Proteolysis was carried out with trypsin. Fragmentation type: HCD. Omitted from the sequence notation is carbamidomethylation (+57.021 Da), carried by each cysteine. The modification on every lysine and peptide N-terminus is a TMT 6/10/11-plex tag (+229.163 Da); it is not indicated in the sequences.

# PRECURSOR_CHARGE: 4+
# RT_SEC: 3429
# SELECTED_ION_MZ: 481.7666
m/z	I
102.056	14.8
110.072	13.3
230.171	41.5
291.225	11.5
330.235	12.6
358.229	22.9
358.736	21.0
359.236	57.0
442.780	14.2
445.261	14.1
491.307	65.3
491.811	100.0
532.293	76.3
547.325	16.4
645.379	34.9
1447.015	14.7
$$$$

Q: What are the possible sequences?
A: QSSLAEPVS[Phospho]PSKR
Assignment confidence: very high, 98%
Other possibilities: nothing close

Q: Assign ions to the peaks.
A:
* 358.74 = y4^2
* 358.23 = b1 +Q
* 445.26 = b2 +S
* 532.29 = b3 +S
* 645.38 = b4 +L
* 442.78 = y6-H3PO4^2
* 491.31 = y7-H3PO4^2
* 330.24 = a1
* 102.06 = imm(E)
* 230.17 = tag ion

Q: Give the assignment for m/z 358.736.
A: mz=358.736; ion=y4^2; description=the last 4 residues (PSKR), charge 2+